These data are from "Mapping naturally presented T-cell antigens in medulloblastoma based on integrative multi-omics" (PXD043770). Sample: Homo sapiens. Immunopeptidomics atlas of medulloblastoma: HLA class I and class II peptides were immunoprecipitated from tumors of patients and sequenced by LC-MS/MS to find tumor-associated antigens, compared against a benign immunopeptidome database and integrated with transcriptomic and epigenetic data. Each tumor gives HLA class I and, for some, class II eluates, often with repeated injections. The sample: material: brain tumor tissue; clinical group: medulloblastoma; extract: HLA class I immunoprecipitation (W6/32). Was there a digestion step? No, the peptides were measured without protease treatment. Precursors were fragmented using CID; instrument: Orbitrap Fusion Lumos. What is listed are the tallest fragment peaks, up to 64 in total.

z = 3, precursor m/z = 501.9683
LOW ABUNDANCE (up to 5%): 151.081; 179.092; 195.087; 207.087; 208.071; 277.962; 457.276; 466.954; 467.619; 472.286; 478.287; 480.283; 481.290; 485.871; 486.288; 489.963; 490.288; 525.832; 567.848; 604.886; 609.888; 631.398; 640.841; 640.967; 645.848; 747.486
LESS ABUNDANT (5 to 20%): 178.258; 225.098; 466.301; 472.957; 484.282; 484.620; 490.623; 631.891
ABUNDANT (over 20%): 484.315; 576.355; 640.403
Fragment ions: 747.49: y6, 525.83: y8++ +FR, 576.36: y9++ +T, 640.40: y10++ +K, 472.96: y11+++ +H, 225.10: b2 +SH, 567.85: y9-NH3++, 631.40: y10-H2O++, 631.89: y10-NH3++, 207.09: b2-H2O
Candidate sequences:
#1 SHKTFRIKRFLA, 90%
Formula: C70H114N22O15
Mass error: -0.2 ppm
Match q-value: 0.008
From protein: Large ribosomal subunit protein eL39 (RPL39, P62891)
Location: 3-14
Species: Homo sapiens
Measured neutral mass: 1502.883 Da